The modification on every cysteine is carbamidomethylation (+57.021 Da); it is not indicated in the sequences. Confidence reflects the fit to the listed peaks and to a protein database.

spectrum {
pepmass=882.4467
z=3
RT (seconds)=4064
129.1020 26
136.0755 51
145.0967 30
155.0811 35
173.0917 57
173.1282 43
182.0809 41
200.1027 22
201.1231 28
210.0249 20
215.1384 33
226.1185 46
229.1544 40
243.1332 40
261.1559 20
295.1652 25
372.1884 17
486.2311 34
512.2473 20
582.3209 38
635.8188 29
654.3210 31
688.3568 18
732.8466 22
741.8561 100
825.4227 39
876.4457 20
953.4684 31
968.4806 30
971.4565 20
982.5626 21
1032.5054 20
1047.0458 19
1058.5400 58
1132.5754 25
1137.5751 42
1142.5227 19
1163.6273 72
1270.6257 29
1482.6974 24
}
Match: ATAQGTPEKKEEPDPLQDKSISLY [0.90]
PTMs: none; Formula: C115H185N29O42; Theoretical neutral mass: 2644.3232 Da; Error: -1.9 ppm; Matched intensity: 74%; Backbone bonds with an ion: 11 of 23; Neutral mass: 2644.318 Da
Assignments:
imm. Y	136.0755
a2	145.0967
b2-18	155.0811
b2	173.0917
internal-SI-28	173.1282
y1	182.0809
internal-AQ	200.1027
internal-SI	201.1231
b3-18	226.1185
y2	295.1652
b4	372.1884
b6-18	512.2473
y5	582.3209
b12^2+	635.8188
y12^2+	688.3568
b14-18^2+	732.8466
b14^2+	741.8561
y7	825.4227
parent-18^3+	876.4457
b18^2+	968.4806
b19^2+	1032.5054
y18^2+	1058.5400
b21^2+	1132.5754
y20^2+	1137.5751
y10	1163.6273
b12	1270.6257
b14	1482.6974

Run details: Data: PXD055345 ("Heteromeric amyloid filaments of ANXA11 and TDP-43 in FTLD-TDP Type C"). The biological material was derived from Homo sapiens. Sample details: material: prefrontal cortex, sarkosyl-insoluble filament extract; clinical group: FTLD-TDP type C; extract: sarkosyl-insoluble, chymotrypsin digest; fraction: 2. Proteolytic enzyme: chymotrypsin. Measured on Q Exactive Plus (HCD).